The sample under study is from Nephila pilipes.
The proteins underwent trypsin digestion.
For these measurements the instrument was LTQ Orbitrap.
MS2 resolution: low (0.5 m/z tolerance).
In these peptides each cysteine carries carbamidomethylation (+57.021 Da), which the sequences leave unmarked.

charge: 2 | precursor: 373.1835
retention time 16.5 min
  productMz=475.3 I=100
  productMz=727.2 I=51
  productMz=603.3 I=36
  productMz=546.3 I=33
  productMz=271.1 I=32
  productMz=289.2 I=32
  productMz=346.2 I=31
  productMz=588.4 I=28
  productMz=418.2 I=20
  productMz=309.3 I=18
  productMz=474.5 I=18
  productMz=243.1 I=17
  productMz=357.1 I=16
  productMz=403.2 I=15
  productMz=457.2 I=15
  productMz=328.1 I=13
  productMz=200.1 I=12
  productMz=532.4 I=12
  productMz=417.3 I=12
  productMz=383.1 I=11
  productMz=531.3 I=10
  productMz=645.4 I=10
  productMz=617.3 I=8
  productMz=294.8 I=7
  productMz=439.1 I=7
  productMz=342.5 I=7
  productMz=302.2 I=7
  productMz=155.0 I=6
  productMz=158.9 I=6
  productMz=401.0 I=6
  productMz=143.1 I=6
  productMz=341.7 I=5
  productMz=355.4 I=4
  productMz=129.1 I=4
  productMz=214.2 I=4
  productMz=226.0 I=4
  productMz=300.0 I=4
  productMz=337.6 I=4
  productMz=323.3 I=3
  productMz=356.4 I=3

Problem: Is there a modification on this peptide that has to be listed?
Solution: The answer is no.

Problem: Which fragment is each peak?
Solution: 289.2 (y3 +GGR), 418.2 (y4 +E), 475.3 (y5 +G), 546.3 (y6 +A), 617.3 (y7 +A), 309.3 (y7++), 129.1 (b2 +AG), 200.1 (b3 +A), 328.1 (b5 +AG), 457.2 (b6 +E), 214.2 (y2-H2O), 439.1 (b6-H2O), 243.1 (a4), 271.1 (b4 or y3-H2O)

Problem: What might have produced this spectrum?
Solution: AGAAGEGGR, 99%